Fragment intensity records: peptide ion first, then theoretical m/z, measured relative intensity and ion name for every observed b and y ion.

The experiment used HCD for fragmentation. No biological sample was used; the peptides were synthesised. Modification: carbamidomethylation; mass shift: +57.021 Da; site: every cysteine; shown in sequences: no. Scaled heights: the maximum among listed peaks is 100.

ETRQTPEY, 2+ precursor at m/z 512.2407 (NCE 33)
    182.0812|96 y1
    308.6561|6 b5++
    311.1237|5 y2
    357.1825|6 b6++
    387.1987|11 b3
    408.1765|32 y3
    421.7038|3 b7++
    515.2573|11 b4
    616.3049|100 b5
    713.3577|10 b6
    793.3839|25 y6
    842.4003|92 b7
    894.4316|3 y7

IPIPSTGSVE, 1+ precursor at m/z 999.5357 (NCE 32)
    211.1441|18 b2
    247.1288|3 y2
    324.2282|6 b3
    391.1823|2 y4
    421.2809|3 b4
    492.2300|8 y5
    508.3130|3 b5
    609.3607|2 b6
    676.3148|100 y7
    753.4141|5 b8
    789.3989|6 y8
    852.4825|5 b9
    886.4517|7 y9

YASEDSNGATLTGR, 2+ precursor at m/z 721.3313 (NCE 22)
    175.1190|4 y1
    232.1404|33 y2
    235.1077|56 b2
    322.1397|21 b3
    333.1881|47 y3
    446.2722|24 y4
    451.1823|15 b4
    547.3198|44 y5
    560.7651|4 y11++
    566.2093|24 b5
    604.2811|100 y12++
    618.3569|15 y6
    639.7997|17 y13++
    653.2413|8 b6
    675.3784|50 y7
    767.2842|10 b7
    789.4213|31 y8
    876.4534|46 y9
    895.3428|9 b9
    991.4803|60 y10
    996.3905|7 b10
    1109.4746|10 b11
    1120.5229|27 y11
    1207.5549|77 y12
    1210.5222|9 b12
    1267.5437|3 b13
    1278.5920|6 y13

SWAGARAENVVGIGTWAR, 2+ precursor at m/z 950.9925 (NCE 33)
    175.1190|100 y1
    246.1561|12 y2
    274.1186|60 b2
    345.1557|18 b3
    402.1772|12 b4
    432.2354|14 y3
    473.2143|5 b5
    521.7569|9 b10++
    533.2831|9 y4
    590.3045|28 y5
    599.8018|7 b12++
    601.3198|10 y11++
    629.3154|26 b6
    700.3525|6 b7
    703.3886|11 y6
    714.8890|9 y13++
    735.3784|4 b15++
    750.4075|8 y14++
    760.4100|58 y7
    778.9182|5 y15++
    814.4368|16 y16++
    829.3951|32 b8
    859.4785|41 y8
    907.4764|7 y17++
    943.4380|16 b9
    958.5469|20 y9
    1042.5065|28 b10
    1072.5898|46 y10
    1141.5748|38 b11
    1198.5963|29 b12
    1201.6324|29 y11
    1272.6696|62 y12
    1311.6804|22 b13
    1368.7019|16 b14
    1469.7495|18 b15
    1655.8289|5 b16
    1726.8660|17 b17

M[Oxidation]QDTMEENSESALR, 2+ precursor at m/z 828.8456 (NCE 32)
    175.1190|29 y1
    276.1013|56 b2
    288.2030|11 y2
    359.2401|12 y3
    391.1282|37 b3
    446.2722|40 y4
    492.1759|22 b4
    575.3148|11 y5
    662.3468|30 y6
    776.3897|54 y7
    905.4323|74 y8
    1034.4749|100 y9
    1165.5154|76 y10
    1266.5631|75 y11
    1381.5900|76 y12

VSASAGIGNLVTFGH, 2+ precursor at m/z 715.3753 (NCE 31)
    156.0768|33 y1
    187.1077|23 b2
    213.0982|30 y2
    258.1448|8 b3
    345.1768|11 b4
    360.1666|28 y3
    416.2140|6 b5
    461.2143|72 y4
    473.2354|10 b6
    479.2613|3 y9++
    507.7720|2 y10++
    543.2905|4 y11++
    560.2827|33 y5
    586.3195|5 b7
    586.8066|2 y12++
    643.3409|2 b8
    665.8411|1 y14++
    673.3668|11 y6
    787.4097|14 y7
    844.4312|100 y8
    870.4680|3 b10
    957.5153|19 y9
    969.5364|1 b11
    1014.5367|66 y10
    1085.5739|24 y11
    1172.6058|20 y12
    1243.6429|8 y13
    1330.6750|5 y14

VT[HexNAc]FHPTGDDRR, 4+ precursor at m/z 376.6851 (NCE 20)
    166.1137|12 y2++
    175.1190|3 y1
    223.6271|77 y3++
    318.4898|14 y8+++
    331.2201|5 y2
    360.1752|2 y6++
    367.5126|43 y9+++
    408.7016|78 y7++
    446.2470|2 y3
    477.2310|40 y8++
    550.7653|100 y9++
    551.2712|51 b3
    816.3959|4 y7

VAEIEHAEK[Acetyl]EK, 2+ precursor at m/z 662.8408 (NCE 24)
    147.1128|17 y1
    171.1128|31 b2
    276.1554|11 y2
    300.1554|64 b3
    392.2034|8 y6++
    413.2395|16 b4
    446.2609|18 y3
    456.7247|8 y7++
    513.2667|40 y8++
    525.2667|4 b9++
    542.2820|16 b5
    575.3035|17 y4
    577.7880|100 y9++
    589.7880|4 b10++
    613.3066|86 y10++
    646.3406|43 y5
    679.3409|23 b6
    750.3781|17 b7
    783.3995|74 y6
    879.4207|16 b8
    912.4421|69 y7
    1025.5262|28 y8
    1049.5262|15 b9
    1154.5688|20 y9
    1178.5688|22 b10
    1225.6060|4 y10

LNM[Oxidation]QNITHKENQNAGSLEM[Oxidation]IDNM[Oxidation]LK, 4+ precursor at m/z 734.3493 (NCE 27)
    147.1128|7 y1
    228.1343|7 b2
    260.1969|5 y2
    375.1697|3 b3
    375.1967|5 y6++
    448.7144|15 y7++
    513.2357|4 y8++
    521.2752|13 y4
    569.7778|2 y9++
    599.6163|4 b16+++
    613.2938|2 y10++
    636.3021|54 y5
    637.3110|19 b17+++
    680.3252|5 b18+++
    729.3370|15 b19+++
    730.3552|8 b6
    734.3541|100 b12++
    735.6807|11 y19+++
    749.3862|36 y6
    791.3755|5 b13++
    826.8941|5 b14++
    843.3883|5 b22+++
    855.3953|4 y15++
    896.4216|26 y7
    898.9208|17 b16++
    903.0876|3 y23+++
    955.4629|20 b17++
    1019.9842|21 b18++
    1025.4642|15 y8
    1052.4935|2 y18++
    1093.5018|10 b19++
    1138.5482|3 y9
    1225.5994|3 b10
    1282.6018|3 y11

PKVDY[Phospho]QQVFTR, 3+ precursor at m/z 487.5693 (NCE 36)
    175.1190|40 y1
    226.1550|20 b2
    276.1666|25 y2
    325.2234|10 b3
    342.1436|8 b5++
    406.1729|21 b6++
    423.2350|100 y3
    440.2504|23 b4
    522.3035|54 y4
    650.3621|20 y5
    682.3239|1 y10++
    683.2800|11 b5
    811.3386|17 b6
    939.3972|7 b7